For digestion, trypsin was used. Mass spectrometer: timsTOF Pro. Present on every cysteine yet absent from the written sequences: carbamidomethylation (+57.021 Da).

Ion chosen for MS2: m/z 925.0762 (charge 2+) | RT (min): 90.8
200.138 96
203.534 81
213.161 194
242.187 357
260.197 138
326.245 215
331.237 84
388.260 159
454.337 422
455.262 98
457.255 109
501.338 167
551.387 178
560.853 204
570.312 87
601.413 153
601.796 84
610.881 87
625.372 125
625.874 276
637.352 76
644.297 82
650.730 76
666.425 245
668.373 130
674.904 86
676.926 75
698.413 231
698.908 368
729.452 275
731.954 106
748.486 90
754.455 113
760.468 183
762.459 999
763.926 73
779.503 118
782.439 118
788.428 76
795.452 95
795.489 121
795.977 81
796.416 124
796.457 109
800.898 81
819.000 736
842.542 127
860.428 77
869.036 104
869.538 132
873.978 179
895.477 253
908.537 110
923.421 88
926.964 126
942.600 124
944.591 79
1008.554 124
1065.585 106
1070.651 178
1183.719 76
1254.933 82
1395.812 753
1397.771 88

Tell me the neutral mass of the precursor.
It comes to 1848.138 Da, via (m/z − 1.00728) × 2.

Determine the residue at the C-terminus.
Lysine, symbol K.

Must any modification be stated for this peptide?
No.

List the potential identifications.
IVIKPDIEVIEVLGALK (0.99)

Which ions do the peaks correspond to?
y(14)++ = 762.46 | y(13) = 1395.81 | y(15)++ = 819.00 | b(4) = 454.34 | y(2)-H2O = 242.19 | y(7) = 729.45 | b(6) = 666.43 | y(13)++ = 698.41 | b(3) = 326.25 | b(10)++ = 560.85 | b(2) = 213.16 | b(5) = 551.39 | y(10) = 1070.65 | y(5) = 501.34 | y(4) = 388.26 | y(2) = 260.20 | y(8) = 842.54 | b(11)++ = 625.37 | b(15)++ = 795.49 | b(7) = 779.50 | b(8) = 908.54 | b(12)++ = 674.90 | y(3) = 331.24 | y(11) = 1183.72

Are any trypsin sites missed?
None present.

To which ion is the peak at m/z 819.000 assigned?
Ion: y(15)++. m/z: 819.000. Corresponds to the last 15 residues (IKPDIEVIEVLGALK), charge 2+.